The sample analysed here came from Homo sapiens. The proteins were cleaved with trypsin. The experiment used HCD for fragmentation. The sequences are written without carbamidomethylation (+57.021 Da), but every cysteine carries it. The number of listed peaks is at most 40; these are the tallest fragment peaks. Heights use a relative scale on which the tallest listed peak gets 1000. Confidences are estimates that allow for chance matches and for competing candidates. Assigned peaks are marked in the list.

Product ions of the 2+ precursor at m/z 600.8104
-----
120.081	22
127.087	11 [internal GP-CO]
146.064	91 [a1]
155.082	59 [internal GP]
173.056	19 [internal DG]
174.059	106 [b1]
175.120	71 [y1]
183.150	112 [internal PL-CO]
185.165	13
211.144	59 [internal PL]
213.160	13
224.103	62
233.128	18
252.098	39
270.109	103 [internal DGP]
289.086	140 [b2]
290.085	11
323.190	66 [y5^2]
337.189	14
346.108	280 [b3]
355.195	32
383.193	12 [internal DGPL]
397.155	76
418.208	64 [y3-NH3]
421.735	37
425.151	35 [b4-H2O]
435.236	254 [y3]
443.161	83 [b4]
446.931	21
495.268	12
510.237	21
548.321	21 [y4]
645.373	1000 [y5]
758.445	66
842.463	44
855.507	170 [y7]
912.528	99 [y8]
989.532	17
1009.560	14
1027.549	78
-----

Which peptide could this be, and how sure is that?
[+42.0106]-MDGPLPLPYR
P(correct): 99%